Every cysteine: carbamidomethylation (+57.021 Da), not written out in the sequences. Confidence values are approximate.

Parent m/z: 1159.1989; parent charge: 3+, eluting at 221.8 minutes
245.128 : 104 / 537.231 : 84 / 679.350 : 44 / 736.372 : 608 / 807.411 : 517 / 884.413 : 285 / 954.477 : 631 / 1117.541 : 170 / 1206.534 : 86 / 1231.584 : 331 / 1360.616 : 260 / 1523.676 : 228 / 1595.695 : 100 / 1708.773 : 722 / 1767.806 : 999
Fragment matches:
679.350,y6
736.372,y7
807.411,y8
954.477,y9
1117.541,y10
1231.584,y11
1360.616,y12
1523.676,y13
1767.806,y15
884.413,y15(2+)
1206.534,b11
1595.695,b16
1708.773,b17
245.128,int(PF)
537.231,int(PFYE)
Top candidate: LHTELGYGDGYGSTSGLPFYENYFAGGFNSVR
Chance of being right: 90%
Formula: C159H219N39O50; Error: -1.3 ppm; Matched intensity: 100%; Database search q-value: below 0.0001; Order taken from the database: L1-Y11, G12-G16, P18-F19, G27-R32

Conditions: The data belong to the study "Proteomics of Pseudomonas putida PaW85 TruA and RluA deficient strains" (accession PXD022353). Species of origin: Pseudomonas putida KT2440. The sample: strain: PaW85 (KT2440 isogenic); material: whole cells; genotype: wild type; medium: M9 glucose + casamino acids; time: mid-log phase. Proteins were digested with trypsin. Tandem mass spectra were obtained on LTQ Orbitrap XL.